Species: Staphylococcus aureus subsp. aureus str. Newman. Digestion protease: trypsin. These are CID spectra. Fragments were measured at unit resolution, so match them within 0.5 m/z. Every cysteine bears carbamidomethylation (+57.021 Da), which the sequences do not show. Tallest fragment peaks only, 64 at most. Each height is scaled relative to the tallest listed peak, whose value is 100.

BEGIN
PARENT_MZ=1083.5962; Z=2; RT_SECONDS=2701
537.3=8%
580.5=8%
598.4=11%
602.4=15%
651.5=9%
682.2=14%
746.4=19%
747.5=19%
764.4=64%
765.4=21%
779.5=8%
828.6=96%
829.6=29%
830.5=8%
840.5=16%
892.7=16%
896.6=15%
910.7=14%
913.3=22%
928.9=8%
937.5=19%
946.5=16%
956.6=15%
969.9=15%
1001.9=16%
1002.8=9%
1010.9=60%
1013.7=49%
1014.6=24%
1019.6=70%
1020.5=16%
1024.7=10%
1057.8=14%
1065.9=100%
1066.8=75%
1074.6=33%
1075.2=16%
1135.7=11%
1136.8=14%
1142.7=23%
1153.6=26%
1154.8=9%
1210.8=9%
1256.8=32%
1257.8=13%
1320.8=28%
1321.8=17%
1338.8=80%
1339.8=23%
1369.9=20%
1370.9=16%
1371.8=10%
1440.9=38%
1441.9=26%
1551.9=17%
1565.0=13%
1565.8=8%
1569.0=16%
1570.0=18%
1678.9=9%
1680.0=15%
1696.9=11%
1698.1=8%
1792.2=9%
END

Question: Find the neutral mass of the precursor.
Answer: 2165.178 Da [(m/z − 1.00728) × 2].

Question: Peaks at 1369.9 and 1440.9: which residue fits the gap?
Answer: The match is alanine (A): gap 71.0, residue mass 71.0.

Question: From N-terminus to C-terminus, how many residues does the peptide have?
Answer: 19 residues.

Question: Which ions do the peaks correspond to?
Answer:
* 602.4 = y5
* 828.6 = y7 +PE
* 956.6 = y8 +K
* 1013.7 = y9 +G
* 1142.7 = y10 +E
* 1256.8 = y11 +N
* 1369.9 = y12 +L
* 1440.9 = y13 +A
* 1569.0 = y14 +Q
* 1696.9 = y15 +Q
* 913.3 = y16^2 +K
* 598.4 = b5
* 910.7 = b8 +QAL
* 1024.7 = b9 +N
* 1153.6 = b10 +E
* 1210.8 = b11 +G
* 1338.8 = b12 +K
* 1565.0 = b14 +PE
* 1678.9 = b15 +N
* 1792.2 = b16 +I
* 896.6 = b16^2
* 1010.9 = b18^2 +VE
* 1551.9 = y14-17
* 1680.0 = y15-17
* 580.5 = b5-18
* 779.5 = b7-18
* 892.7 = b8-18
* 1135.7 = b10-18
* 1136.8 = b10-17
* 1320.8 = b12-18
* 1074.6 = p-18^2
* 829.6 = y7 isotope
* 1014.6 = y9 isotope
* 1154.8 = b10 isotope
* 1257.8 = y11 isotope
* 1339.8 = b12 isotope
* 1370.9 = y12 isotope
* 1441.9 = y13 isotope
* 1565.8 = b14 isotope
* 1570.0 = y14 isotope
* 1698.1 = y15 isotope

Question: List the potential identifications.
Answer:
- EVLKQQALNEGKPENIVEK (confidence 99%)

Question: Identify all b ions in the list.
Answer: b5, b8, b9, b10, b11, b12, b14, b15, b16 and b18.

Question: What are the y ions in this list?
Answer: y5, y7, y8, y9, y10, y11, y12, y13, y14, y15 and y16.

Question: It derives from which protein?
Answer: Elongation factor Ts (tsf, A6QGF7), residues 208 to 226.